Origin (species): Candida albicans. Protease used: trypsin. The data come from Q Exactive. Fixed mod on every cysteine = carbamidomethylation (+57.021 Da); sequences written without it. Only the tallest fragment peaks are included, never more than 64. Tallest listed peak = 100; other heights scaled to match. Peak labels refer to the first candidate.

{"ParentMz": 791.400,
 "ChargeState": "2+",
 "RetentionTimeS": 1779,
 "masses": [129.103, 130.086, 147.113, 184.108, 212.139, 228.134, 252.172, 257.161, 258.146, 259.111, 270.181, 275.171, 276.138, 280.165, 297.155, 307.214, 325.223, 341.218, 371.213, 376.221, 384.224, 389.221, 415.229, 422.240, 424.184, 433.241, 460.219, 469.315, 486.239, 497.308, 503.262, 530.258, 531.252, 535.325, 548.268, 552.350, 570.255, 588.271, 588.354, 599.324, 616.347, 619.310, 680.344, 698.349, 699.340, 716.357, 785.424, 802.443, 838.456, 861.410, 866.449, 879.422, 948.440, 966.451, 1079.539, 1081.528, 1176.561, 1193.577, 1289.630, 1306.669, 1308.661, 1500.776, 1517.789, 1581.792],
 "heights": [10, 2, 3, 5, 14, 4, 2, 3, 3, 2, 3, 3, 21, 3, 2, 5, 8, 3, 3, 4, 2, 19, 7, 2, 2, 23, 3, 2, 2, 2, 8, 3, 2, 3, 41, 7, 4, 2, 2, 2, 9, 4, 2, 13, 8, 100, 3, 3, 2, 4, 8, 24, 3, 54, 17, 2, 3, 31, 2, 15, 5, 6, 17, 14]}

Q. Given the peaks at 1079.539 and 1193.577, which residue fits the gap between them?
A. The interval measures 114.038 and matches asparagine (N), residue mass 114.043.

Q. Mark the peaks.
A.
y1 +K	147.113
y2 +Q	275.171
y3 +T	376.221
y4 +G	433.241
y5 +N[Deamidated]	548.268
y6 +A	619.310
y7 +P	716.357
y8 +Y	879.422
y9 +S	966.451
y10 +I	1079.539
y11 +N	1193.577
y12 +L	1306.669
b2 +M[Oxidation]K	276.138
b3 +L	389.221
b4 +N	503.262
b5 +I	616.347
b7 +SY	866.449
y1-H2O	129.103
y1-NH3	130.086
y2-H2O	257.161
y2-NH3	258.146
y4-H2O	415.229
y5-H2O	530.258
y7-H2O	698.349
y7-NH3	699.340
y8-H2O	861.410
y9-H2O	948.440
y11-NH3	1176.561
b2-CH4SO	212.139
b2-NH3	259.111
b3-CH4SO	325.223
b3-H2O	371.213
b4-NH3	486.239
b5-CH4SO	552.350
b5-NH3	599.324
b7-CH4SO	802.443
b12-H2O	1289.630
a5	588.354
parent	1581.792
internal-LN	228.134
internal-LNI	341.218
internal-KLNI	469.315
internal-PAN[Deamidated]GTQ	570.255

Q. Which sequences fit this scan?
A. M[Oxidation]KLNISYPAN[Deamidated]GTQK
Chance of being right: 0.99

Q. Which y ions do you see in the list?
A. y1, y2, y3, y4, y5, y6, y7, y8, y9, y10, y11 and y12.